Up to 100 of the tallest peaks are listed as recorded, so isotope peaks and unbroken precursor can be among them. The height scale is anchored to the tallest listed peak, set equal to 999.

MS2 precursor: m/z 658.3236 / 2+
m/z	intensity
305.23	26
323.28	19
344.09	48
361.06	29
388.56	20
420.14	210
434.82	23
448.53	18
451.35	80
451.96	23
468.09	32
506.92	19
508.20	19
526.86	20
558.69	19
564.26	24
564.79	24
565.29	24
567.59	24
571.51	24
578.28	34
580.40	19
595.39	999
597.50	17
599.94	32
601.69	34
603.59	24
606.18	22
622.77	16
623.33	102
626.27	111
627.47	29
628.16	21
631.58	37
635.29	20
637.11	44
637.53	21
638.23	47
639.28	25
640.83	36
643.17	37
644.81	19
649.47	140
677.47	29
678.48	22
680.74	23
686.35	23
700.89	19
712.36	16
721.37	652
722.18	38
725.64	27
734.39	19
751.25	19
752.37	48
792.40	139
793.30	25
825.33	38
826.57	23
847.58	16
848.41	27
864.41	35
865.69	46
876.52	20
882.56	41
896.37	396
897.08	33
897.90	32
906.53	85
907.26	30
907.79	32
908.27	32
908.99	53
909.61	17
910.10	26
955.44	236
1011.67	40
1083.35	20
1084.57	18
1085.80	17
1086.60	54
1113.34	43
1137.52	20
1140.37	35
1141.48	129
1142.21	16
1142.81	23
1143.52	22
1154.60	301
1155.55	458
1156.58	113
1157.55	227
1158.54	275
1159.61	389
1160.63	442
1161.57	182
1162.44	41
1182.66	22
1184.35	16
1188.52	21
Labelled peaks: 595.39 -> y4+; 896.37 -> y6+ +WD; 420.14 -> b1+ +[+304.2071]-D; 721.37 -> b3+ +WD; 792.40 -> b4+ +A; 955.44 -> b5+ +Y; 1141.48 -> b6+ +W; 649.47 -> prec-H2O++; 722.18 -> b3+ isotope; 793.30 -> b4+ isotope
Candidates, best first: {"[+304.2071]-DWDAYWR": "90%"}
Calculated mass: 1314.6318 Da; Mass error: +0.7 ppm; Share of listed intensity explained: 38%; Cleavages seen: 5 of 6; Species: Mus musculus; Neutral mass: 1314.633 Da

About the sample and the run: Source species: Mus musculus. Peptides were generated by digestion with trypsin. Instrument used: Orbitrap Eclipse. Fragmentation used: CID. MS2 resolution: low (0.5 m/z tolerance).